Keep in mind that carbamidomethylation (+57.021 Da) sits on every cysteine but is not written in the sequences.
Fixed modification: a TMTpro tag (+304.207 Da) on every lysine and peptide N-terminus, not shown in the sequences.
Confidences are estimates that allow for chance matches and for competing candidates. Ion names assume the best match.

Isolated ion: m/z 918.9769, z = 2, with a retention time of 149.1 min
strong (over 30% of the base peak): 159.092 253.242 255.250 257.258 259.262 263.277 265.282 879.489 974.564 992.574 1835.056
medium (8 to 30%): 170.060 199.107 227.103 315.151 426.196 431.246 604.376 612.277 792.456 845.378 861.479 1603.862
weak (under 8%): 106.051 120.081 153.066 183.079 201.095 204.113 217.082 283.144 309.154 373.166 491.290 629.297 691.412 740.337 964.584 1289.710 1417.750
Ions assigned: 106.051 (y1), 845.378 (y7), 491.290 (b1), 604.376 (b2), 691.412 (b3), 792.456 (b4), 879.489 (b5), 992.574 (b6), 1289.710 (b9), 1417.750 (b10), 1603.862 (b11), 217.082 (y2-NH3), 861.479 (b5-H2O), 974.564 (b6-H2O), 964.584 (a6), 199.107 (internal PE-CO), 227.103 (internal PE), 426.196 (internal PEAQ), 612.277 (internal PEAQW), 740.337 (internal PEAQWQ), 159.092 (imm. W)
Leading candidate: WLSTSIPEAQWQS
Conf.: secure
Modified residues: only the fixed ones
Elemental formula: C78[13C]7H126N18[15N]2O25
Theoretical neutral mass: 1835.9379 Da
Matched intensity: 53%
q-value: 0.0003
Source protein: Fatty acid synthase (Fasn, G3GXD7)
Protein positions: 712-724
Precursor neutral mass: 1835.939 Da
Specificity: one end was not made by the enzyme
Order not fixed by the main ion series: P7-A9

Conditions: Taxon: Cricetulus griseus. Sample conditions: run type: fraction series; strain: CHO-K1 GS; material: cells; extract: tryptic peptides, high pH reversed-phase fraction; fraction: fraction 3. Digestion: trypsin. Analysis was carried out on timsTOF Pro.